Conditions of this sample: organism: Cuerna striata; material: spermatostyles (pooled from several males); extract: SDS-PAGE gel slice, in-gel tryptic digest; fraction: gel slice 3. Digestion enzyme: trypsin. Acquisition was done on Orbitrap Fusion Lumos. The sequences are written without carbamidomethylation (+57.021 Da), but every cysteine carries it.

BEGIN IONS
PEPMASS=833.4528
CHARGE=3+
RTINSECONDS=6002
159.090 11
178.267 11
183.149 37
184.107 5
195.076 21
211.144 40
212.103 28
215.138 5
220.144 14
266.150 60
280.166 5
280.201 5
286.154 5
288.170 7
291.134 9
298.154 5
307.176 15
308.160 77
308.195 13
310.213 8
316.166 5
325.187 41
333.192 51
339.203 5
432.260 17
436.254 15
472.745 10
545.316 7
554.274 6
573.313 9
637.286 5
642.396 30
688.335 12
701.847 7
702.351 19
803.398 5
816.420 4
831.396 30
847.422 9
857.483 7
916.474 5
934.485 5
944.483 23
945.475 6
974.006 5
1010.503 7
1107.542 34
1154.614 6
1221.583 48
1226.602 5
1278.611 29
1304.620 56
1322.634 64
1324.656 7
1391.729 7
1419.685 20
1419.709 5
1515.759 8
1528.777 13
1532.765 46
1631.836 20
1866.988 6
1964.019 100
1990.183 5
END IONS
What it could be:
1) NPLPLPPIQHEELYNTPLVWK (confidence 0.99)
PTMs: none
Mass error: -0.1 ppm
Share of listed intensity explained: 43%
Bond coverage: 10 of 20
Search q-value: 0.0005
Source protein: Uncharacterized protein (g.8931, A0A1B6F876)
Position in protein: 10-30
Observed mass: 2497.337 Da
Fragment assignments:
- y16, 1964.019
- b3-NH3, 308.160
- y2, 333.192
- b3, 325.187
- y5, 642.396
- b2, 212.103
- b2-NH3, 195.076
- int PPIQHE, 702.351
- y3, 432.260
- int PPIQ, 436.254
- b3-H2O, 307.176
- y12, 1528.777
- int PLP, 308.195
- imm W, 159.090
- int PPIQH, 573.313
- int PLV, 310.213
- y11, 1391.729
- b10-H2O²⁺, 545.316
- y7, 857.483
- y15, 1866.988
- a2, 184.107
- int PIQ, 339.203
- y2-NH3, 316.166
- y16-NH3²⁺, 974.006